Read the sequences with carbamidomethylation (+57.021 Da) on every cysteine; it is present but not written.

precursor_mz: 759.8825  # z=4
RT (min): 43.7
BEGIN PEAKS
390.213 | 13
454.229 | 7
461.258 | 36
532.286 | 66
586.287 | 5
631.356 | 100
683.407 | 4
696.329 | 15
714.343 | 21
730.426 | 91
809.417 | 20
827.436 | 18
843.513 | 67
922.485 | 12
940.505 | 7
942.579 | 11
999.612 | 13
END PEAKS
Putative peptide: EQTLNQLLTEM[Oxidation]DGFEGNTGVIVVAATNR
Chance of being right: 0.90
Also possible: n/a
Mods: oxidation on M11; Elemental formula: C128H210N36O47S; Theoretical neutral mass: 3035.4870 Da; Bond coverage: 12 of 27; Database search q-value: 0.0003; Order not shown by the fragments: E1-N5, T9-T18, T26-R28
Fragment annotation: {"y6": 631.36, "y7": 730.43, "y8": 843.51, "y5": 532.29, "y4": 461.26, "b6": 714.34, "b7-H2O": 809.42, "b7": 827.44, "b6-H2O": 696.33, "y3": 390.21, "y10": 999.61, "y9": 942.58, "b8": 940.51, "b4-H2O": 454.23, "b5": 586.29}

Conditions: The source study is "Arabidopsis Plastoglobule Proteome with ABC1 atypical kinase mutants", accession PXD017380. The sample under study is from Arabidopsis thaliana. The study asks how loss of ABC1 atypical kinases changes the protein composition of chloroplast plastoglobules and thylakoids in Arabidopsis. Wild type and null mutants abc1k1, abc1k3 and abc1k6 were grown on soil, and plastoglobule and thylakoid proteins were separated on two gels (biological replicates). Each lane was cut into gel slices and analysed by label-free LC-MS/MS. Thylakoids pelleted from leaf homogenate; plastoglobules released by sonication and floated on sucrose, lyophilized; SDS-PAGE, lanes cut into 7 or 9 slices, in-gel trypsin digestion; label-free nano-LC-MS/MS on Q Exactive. Sample conditions: strain: Col-0; time: 2.5 weeks growth; medium: soil, 16 hour photoperiod. The protease used was trypsin. Mass spectrometer: Q Exactive.